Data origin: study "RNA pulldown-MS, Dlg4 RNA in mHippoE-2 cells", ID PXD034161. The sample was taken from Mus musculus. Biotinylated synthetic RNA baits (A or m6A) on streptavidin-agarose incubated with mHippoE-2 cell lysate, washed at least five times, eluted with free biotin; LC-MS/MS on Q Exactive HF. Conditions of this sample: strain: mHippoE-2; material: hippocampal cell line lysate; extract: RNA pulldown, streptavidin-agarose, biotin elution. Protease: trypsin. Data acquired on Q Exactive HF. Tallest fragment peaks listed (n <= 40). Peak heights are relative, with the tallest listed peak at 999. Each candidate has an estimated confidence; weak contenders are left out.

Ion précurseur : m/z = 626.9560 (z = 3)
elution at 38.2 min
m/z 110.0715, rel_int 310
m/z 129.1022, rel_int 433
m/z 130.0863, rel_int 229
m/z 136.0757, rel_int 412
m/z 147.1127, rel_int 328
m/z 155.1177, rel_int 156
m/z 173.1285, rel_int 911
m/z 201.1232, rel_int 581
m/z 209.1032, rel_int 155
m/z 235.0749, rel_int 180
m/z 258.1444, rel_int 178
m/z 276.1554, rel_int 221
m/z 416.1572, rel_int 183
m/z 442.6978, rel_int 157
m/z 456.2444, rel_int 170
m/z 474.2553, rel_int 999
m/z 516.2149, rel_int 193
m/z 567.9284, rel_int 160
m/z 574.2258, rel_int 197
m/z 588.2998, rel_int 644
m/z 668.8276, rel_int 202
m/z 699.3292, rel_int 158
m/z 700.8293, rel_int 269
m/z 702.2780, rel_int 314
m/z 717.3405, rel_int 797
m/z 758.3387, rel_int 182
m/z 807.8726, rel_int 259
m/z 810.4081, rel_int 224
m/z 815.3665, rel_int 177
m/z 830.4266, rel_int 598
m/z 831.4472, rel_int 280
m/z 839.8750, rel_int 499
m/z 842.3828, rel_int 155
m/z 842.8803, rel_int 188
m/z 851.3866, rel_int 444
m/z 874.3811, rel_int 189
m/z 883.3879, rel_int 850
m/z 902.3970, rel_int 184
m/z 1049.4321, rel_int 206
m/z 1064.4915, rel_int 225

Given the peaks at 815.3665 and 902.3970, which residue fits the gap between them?
The difference is 87.0305, which corresponds to serine (S), residue mass 87.0320.

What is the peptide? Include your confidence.
LSYDHAQSM[Oxidation]IENPTEK
Estimated probability: 99%

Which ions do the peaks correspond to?
110.0715 → immonium H
129.1022 → y1-H2O
130.0863 → y1-NH3
136.0757 → immonium Y
147.1127 → y1
173.1285 → a2
201.1232 → b2
209.1032 → HA internal
235.0749 → SM[Oxidation] internal
258.1444 → y2-H2O
276.1554 → y2
416.1572 → YDH internal
442.6978 → b8-H2O²⁺
456.2444 → y4-H2O
474.2553 → y4
516.2149 → b9-H2O²⁺
588.2998 → y5
668.8276 → y12-CH4SO²⁺
699.3292 → y6-H2O
700.8293 → y12²⁺
717.3405 → y6
758.3387 → y13²⁺
807.8726 → y14-CH4SO²⁺
815.3665 → b7
830.4266 → y7
839.8750 → y14²⁺
851.3866 → y15-CH4SO²⁺
874.3811 → y15-H2O²⁺
883.3879 → y15²⁺
902.3970 → b8
1049.4321 → b9
1064.4915 → y9

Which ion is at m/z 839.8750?
The peak at m/z 839.8750 is y14²⁺: the last 14 residues (YDHAQSMIENPTEK), charge 2+.

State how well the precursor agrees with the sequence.
Against the calculated m/z of 626.9561, the error is -0.2 ppm.